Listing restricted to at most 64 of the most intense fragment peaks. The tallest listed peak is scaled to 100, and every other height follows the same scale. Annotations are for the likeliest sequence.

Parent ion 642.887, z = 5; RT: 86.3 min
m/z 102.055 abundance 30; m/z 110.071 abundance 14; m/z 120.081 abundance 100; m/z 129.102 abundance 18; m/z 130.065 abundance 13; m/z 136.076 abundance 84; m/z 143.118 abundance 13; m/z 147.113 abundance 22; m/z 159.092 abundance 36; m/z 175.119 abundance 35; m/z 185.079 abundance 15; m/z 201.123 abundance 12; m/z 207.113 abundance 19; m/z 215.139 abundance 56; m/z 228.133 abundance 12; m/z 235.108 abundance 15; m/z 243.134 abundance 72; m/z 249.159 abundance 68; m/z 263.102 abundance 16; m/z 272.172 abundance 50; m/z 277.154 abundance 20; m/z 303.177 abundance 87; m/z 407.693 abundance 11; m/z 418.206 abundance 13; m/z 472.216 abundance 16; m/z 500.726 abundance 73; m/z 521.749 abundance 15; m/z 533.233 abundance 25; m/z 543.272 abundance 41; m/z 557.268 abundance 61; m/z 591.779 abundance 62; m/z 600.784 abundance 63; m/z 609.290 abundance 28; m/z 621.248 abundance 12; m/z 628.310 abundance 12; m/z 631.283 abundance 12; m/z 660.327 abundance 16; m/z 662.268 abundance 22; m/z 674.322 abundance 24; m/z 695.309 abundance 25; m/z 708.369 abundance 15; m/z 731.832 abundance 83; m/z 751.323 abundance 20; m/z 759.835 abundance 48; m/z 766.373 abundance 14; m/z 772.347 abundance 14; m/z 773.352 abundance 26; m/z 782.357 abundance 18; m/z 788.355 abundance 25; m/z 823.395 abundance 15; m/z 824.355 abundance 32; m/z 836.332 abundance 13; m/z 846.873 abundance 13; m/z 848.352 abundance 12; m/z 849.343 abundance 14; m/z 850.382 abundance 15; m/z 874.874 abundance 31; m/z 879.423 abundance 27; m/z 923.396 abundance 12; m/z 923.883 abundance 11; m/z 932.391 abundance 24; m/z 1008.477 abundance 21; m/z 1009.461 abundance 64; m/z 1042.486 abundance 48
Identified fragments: 175.12 [y1 +R] | 303.18 [y2 +Q] | 418.21 [y3 +D] | 533.23 [y4 +D] | 662.27 [y5 +E] | 848.35 [y6 +W] | 695.31 [y10²⁺] | 759.84 [y11²⁺ +E] | 824.36 [y12²⁺ +E] | 874.87 [y13²⁺ +T] | 932.39 [y14²⁺ +D] | 407.69 [b7²⁺] | 472.22 [b8²⁺ +E] | 500.73 [b9²⁺ +G] | 557.27 [b10²⁺ +I] | 600.78 [b11²⁺ +S] | 674.32 [b12²⁺ +F] | 731.83 [b13²⁺ +D] | 782.36 [b14²⁺ +T] | 846.87 [b15²⁺ +E] | 788.36 [b20³⁺] | 850.38 [b21³⁺ +W] | 751.32 [y11-NH3²⁺] | 923.88 [y14-NH3²⁺] | 591.78 [b11-H2O²⁺] | 773.35 [b14-H2O²⁺] | 201.12 [int(IS)] | 207.11 [int(SF-CO)] | 235.11 [int(SF)] | 263.10 [int(FD)] | 102.06 [imm E] | 120.08 [imm F] | 159.09 [imm W]
Leading candidate: GRREEGEEGISFDTEEERQQWEDDQR
Certainty: confident, 99%
Mods: none | Monoisotopic mass: 3209.3882 Da | Matched intensity: 56% | Order not shown by the fragments: G1-E7, E17-Q20

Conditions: Taxon: Homo sapiens. The sample: method: Q Exactive, LC-MS/MS. enzyme=trypsin. Fragmentation | HCD.